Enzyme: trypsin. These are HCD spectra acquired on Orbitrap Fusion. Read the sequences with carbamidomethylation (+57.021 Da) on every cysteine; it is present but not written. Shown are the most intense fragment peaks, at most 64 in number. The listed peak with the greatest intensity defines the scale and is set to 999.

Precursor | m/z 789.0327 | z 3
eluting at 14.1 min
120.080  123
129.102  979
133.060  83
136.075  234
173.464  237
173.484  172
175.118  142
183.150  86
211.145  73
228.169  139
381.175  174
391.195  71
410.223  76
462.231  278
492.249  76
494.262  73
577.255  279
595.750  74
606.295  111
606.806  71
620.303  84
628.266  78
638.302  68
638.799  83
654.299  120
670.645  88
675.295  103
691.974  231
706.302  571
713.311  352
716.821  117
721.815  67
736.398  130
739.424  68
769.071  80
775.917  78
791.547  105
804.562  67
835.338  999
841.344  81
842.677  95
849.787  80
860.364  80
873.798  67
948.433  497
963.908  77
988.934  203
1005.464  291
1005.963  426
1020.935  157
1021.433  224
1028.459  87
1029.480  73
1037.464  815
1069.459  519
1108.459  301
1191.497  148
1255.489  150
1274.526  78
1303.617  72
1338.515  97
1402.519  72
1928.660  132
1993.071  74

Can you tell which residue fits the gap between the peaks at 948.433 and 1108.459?
Subtraction gives 160.026, which matches the residue mass of cysteine (C) with carbamidomethylation (160.031).

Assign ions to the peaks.
  175.118 y1 +R
  391.195 y3 +SE
  462.231 y4 +A
  577.255 y5 +D
  706.302 y6 +E
  835.338 y7 +E
  948.433 y8 +L
  1108.459 y9 +C
  1255.489 y10 +M(ox)
  1402.519 y11 +M(ox)
  1020.935 y16^2
  1069.459 y17^2 +P
  713.311 y17^3
  228.169 b2 +KV
  1191.497 y10-64
  963.908 y15-17^2
  988.934 y16-64^2
  1037.464 y17-64^2
  211.145 b2-17
  620.303 b10-18^2
  381.175 PPAD internal
  494.262 PPADL internal
  736.398 PPADLK(gg) internal
  1021.433 y16^2 M+1

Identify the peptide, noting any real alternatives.
KVPPADLK(gg)M(ox)M(ox)CLEEDASER
Confidence: 0.99